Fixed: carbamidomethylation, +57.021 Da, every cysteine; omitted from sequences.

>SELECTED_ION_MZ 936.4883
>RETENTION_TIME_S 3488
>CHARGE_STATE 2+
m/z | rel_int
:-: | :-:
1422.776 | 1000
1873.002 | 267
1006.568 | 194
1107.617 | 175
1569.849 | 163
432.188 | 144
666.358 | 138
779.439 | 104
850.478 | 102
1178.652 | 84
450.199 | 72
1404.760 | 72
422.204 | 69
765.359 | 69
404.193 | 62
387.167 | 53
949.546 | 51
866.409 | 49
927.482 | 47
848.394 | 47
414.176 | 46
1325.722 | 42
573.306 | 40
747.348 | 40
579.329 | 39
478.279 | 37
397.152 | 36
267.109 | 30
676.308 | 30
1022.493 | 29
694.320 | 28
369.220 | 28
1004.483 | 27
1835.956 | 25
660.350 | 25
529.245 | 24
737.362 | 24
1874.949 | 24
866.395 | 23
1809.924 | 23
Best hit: GGTSFPFATGVALSTGFVR
Confidence: 99%
Modifications: none
Elemental formula: C86H130N22O25
Bonds covered: 12 of 18
Protein match: Gliding motility protein (D1632_13405, A0A3M7LAW6)
Protein positions: 104-122
Organism: Chryseobacterium nematophagum
Measured neutral mass: 1870.962 Da
Order taken from the database: G1-S4, G16-R19
Ions assigned: [(1422.78, "y14"), (1006.57, "y10"), (1107.62, "y11"), (1569.85, "y15"), (432.19, "b5-H2O"), (666.36, "y6"), (779.44, "y7"), (850.48, "y8"), (1178.65, "y12"), (450.20, "b5"), (1404.76, "y14-H2O"), (422.20, "a5"), (765.36, "b8"), (949.55, "y9"), (866.41, "b9"), (927.48, "p-H2O 2+"), (848.39, "b9-H2O"), (1325.72, "y13"), (573.31, "internal PFATGV"), (747.35, "b8-H2O"), (579.33, "y5"), (478.28, "y4"), (676.31, "b7-H2O"), (1022.49, "b11"), (694.32, "b7"), (1004.48, "b11-H2O"), (529.25, "b6-H2O"), (737.36, "a8")]

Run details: The sample under study is from Chryseobacterium nematophagum. The sample: material: culture supernatant (secreted proteins); genotype: wild type; time: overnight culture; extract: TCA precipitation. The sample was digested using trypsin. The mass spectrometer used for acquisition was timsTOF HT.